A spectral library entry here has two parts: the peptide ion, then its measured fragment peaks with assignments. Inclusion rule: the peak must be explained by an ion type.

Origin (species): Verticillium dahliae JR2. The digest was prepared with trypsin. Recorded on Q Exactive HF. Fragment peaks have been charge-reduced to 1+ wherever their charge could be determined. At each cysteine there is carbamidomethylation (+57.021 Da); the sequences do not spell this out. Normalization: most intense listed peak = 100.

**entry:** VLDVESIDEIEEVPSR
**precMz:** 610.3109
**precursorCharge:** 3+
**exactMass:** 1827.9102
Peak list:
173.13:6 "SI-28 internal"
175.12:23 "y1"
180.10:6 "y3^2+"
183.11:4 "SI-18 internal"
185.16:29 "a2"
187.11:20 "DV-28 internal"
197.13:5 "VP internal"
199.07:5 "ES-18 internal"
201.12:14 "SI internal"
213.16:13 "b2"
215.10:11 "DV internal"
215.14:8 "EI-28 internal"
217.08:5 "ES internal"
229.12:17 "LD internal"
241.08:7 "EE-18 internal"
243.13:7 "EI internal"
245.08:22 "DE internal"
245.13:5 "y2-17"
259.09:10 "EE internal"
262.15:6 "y2"
316.15:8 "VES internal"
328.19:30 "b3"
340.15:5 "IDE-18 internal"
341.19:6 "y3-18"
342.18:24 "y3-17"
344.14:10 "DVE internal"
358.16:8 "IDE internal"
359.20:100 "y3"
399.26:4 "a4"
427.25:6 "b4"
431.18:4 "DVES internal"
445.19:5 "ESID internal"
457.23:9 "LDVE internal"
458.27:55 "y4"
556.30:7 "b5"
569.30:7 "y5-18"
587.32:65 "y5"
625.32:8 "b6-18"
643.32:10 "b6"
698.34:18 "y6-18"
716.36:88 "y6"
738.40:7 "b7-18"
829.44:17 "y7"
871.44:4 "b8"
1000.48:5 "b9"
1073.50:13 "y9"
Certainty: 0.99

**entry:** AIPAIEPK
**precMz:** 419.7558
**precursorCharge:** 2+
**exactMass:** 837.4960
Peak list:
70.07:67 "immonium P"
84.04:4 "immonium E-18"
84.08:16 "immonium K-17"
86.10:78 "immonium L/I"
129.10:27 "y1-18"
130.09:8 "y1-17"
141.10:23 "PA-28 internal"
147.11:11 "y1"
157.13:100 "a2"
169.10:44 "PA internal"
185.13:17 "b2"
226.15:12 "y2-18"
244.17:76 "y2"
282.18:19 "b3"
314.17:3 "AIE internal"
355.20:12 "y3-18"
411.22:33 "PAIE internal"
486.29:14 "y4"
557.33:23 "y5"
654.38:59 "y6"
Certainty: 0.99